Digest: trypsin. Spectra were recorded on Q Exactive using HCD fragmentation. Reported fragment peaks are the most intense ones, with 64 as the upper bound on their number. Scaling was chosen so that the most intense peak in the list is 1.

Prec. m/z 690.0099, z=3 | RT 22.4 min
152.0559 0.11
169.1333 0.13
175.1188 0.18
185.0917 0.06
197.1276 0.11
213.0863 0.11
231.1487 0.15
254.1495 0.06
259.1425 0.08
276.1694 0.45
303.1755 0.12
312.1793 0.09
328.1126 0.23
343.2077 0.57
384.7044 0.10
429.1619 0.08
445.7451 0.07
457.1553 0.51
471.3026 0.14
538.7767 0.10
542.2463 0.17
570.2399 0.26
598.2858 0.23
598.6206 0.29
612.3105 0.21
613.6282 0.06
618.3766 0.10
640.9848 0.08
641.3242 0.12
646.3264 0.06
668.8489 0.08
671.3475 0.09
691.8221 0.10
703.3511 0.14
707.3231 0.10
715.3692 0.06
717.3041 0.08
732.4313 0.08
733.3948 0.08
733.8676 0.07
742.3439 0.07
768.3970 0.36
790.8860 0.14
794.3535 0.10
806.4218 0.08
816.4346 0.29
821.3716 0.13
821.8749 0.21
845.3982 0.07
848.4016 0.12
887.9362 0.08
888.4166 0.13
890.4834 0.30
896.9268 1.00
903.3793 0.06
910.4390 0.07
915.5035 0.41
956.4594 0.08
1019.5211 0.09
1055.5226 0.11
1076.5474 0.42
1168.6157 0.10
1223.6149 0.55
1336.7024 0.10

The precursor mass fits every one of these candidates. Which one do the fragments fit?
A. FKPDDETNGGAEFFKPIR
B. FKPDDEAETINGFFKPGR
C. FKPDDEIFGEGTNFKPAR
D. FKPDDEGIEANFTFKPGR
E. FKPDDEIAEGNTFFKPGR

C, that is, FKPDDEIFGEGTNFKPAR.

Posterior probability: 99%
Labelled peaks: 175.1188 [y1] | 185.0917 [int. PD-CO] | 213.0863 [int. PD] | 259.1425 [b2-NH3] | 276.1694 [b2] | 328.1126 [int. PDD] | 343.2077 [y3] | 445.7451 [y8++] | 457.1553 [int. PDDE] | 471.3026 [y4] | 538.7767 [y10++] | 570.2399 [int. PDDEI] | 598.2858 [y16+++] | 598.6206 [y16+++ isotope] | 612.3105 [y11++] | 618.3766 [y5] | 640.9848 [y17+++] | 641.3242 [y17+++ isotope] | 668.8489 [y12++] | 717.3041 [int. PDDEIF] | 790.8860 [y14++] | 816.4346 [y7-NH3] | 845.3982 [b7] | 848.4016 [y15++] | 888.4166 [y16-NH3++] | 890.4834 [y8] | 896.9268 [y16++] | 1019.5211 [y9] | 1076.5474 [y10] | 1223.6149 [y11] | 1336.7024 [y12]